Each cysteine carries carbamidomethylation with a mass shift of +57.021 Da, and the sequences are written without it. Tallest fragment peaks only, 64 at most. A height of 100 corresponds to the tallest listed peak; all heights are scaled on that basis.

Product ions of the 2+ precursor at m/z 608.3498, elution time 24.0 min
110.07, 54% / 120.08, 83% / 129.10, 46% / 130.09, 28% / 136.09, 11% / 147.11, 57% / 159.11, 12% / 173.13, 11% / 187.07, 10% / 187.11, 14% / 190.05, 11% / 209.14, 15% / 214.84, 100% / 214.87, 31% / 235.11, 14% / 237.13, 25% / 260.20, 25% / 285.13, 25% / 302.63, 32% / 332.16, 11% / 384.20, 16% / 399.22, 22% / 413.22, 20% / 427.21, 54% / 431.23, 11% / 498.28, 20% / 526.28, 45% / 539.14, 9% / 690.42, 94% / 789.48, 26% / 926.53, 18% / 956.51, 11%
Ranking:
- AAFHVPFSVLK	near certain, 99%
Modified residues: none | Precursor error: +3.2 ppm | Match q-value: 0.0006 | Protein match: Riboflavin biosynthesis protein PYRR, chloroplastic (LOC100843272, A0A0Q3IFR2) | Protein positions: 199-209 | Organism: Brachypodium distachyon | Neutral mass: 1214.685 Da | Order taken from the database: A1-F3, P6-V9
Peak labels: 110.07 (H immonium); 120.08 (F immonium); 129.10 (y1-H2O); 130.09 (y1-NH3); 147.11 (y1); 159.11 (int. SV-CO); 187.11 (int. SV); 209.14 (int. HV-CO); 235.11 (int. FS); 237.13 (int. HV); 260.20 (y2); 285.13 (int. FH); 332.16 (int. PFS); 384.20 (int. FHV); 399.22 (a4); 427.21 (b4); 431.23 (int. VPFS); 498.28 (a5); 526.28 (b5); 690.42 (y6); 789.48 (y7); 926.53 (y8); 956.51 (b9)

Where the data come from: Derived from Brachypodium distachyon. The study looks for proteins that interact with the Brachypodium distachyon Regulator of Stress and Flowering protein (BdRFS) in healthy leaf tissue. An N-terminally His-SUMO-tagged BdRFS, truncated by its first 45 residues to make it soluble, was used as bait for co-immunoprecipitation, and the eluted proteins were identified by LC-MS/MS. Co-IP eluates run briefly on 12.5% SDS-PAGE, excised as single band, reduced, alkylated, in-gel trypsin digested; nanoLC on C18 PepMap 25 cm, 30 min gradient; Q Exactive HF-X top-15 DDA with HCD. Recorded for this sample: material: leaf; health: healthy; extract: co-immunoprecipitation eluate, in-gel trypsin digest. The protein sample was treated with trypsin for digestion. Fragmentation used: HCD.